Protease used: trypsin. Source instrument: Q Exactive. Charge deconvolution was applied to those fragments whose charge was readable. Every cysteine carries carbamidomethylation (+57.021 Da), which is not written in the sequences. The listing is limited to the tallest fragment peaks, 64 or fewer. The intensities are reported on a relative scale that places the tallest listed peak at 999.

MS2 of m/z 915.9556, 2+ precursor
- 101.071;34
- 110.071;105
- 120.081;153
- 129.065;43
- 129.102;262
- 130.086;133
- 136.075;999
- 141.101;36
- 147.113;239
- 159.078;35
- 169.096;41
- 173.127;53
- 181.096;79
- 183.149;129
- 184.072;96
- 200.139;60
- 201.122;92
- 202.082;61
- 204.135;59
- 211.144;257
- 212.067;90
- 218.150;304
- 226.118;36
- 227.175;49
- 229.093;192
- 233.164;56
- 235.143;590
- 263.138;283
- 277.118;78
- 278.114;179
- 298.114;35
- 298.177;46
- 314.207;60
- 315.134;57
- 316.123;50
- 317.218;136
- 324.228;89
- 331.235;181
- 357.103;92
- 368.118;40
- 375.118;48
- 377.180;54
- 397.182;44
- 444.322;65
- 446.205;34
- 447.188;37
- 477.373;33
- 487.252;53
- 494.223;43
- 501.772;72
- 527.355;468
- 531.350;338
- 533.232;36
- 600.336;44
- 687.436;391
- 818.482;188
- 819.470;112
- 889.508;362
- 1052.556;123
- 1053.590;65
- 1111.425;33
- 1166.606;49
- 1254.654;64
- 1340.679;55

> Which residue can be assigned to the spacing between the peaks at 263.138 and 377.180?
The gap equals 114.042 and corresponds to asparagine (N), which has a residue mass of 114.043.

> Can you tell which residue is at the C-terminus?
Lysine, written K.

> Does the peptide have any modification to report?
No, none.

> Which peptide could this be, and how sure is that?
1) VYNNSSNYAMGVSLLAK (confidence 99%)

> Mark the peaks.
129.102	y1-H2O
130.086	y1-NH3
136.075	Imm-Y
147.113	y1
184.072	NS-H2O internal
200.139	y2-H2O
201.122	y2-NH3
202.082	NS internal
218.150	y2
227.175	LL internal
229.093	NN internal
235.143	a2
263.138	b2
278.114	YN internal
298.114	NNS-H2O internal
314.207	y3-NH3
316.123	NNS internal
331.235	y3
377.180	b3
444.322	y4
531.350	y5
687.436	y7
818.482	y8
889.508	y9
1166.606	y11
1340.679	y13

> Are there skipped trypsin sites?
None.

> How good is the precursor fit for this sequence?
The calculated value is m/z 915.9564, and the resulting error is -0.8 ppm.

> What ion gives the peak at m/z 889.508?
m/z 889.508 is assigned as y9, that is, the last 9 residues (AMGVSLLAK), charge 1+.